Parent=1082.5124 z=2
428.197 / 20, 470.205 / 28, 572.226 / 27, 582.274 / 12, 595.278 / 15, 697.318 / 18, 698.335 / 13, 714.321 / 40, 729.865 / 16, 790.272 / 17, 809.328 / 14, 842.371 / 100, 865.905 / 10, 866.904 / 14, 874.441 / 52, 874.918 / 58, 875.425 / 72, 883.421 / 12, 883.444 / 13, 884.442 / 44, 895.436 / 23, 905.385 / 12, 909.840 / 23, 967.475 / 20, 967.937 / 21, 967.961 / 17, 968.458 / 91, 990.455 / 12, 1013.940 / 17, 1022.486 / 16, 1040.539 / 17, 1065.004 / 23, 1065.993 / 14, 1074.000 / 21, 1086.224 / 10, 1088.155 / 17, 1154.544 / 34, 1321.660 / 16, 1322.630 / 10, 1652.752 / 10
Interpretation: TQWPSNQPAN[Deamidated]GVSVGGLYC[Carbamidomethyl]K (confidence 0.70); else something unlisted (confidence 0.30)
Measured neutral mass: 2163.010 Da
Identified fragments:
mz,ion
842.371,b7
875.425,y17^2 iso1
874.918,y17^2
714.321,b6
1154.544,y11
470.205,y3
1074.000,parent-NH3^2
967.961,y18^2
1022.486,y10-NH3
595.278,int. PSNQPA
883.444,y8
582.274,b5-H2O
1322.630,y13
865.905,y17-H2O^2

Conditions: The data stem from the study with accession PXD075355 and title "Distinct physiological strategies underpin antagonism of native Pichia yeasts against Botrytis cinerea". Species listed for the study: Pichia kudriavzevii and Pichia kluyveri. Experimental condition: material: cells from culture; treatment: mono-culture. Proteins were digested with trypsin. Instrument = timsTOF Pro.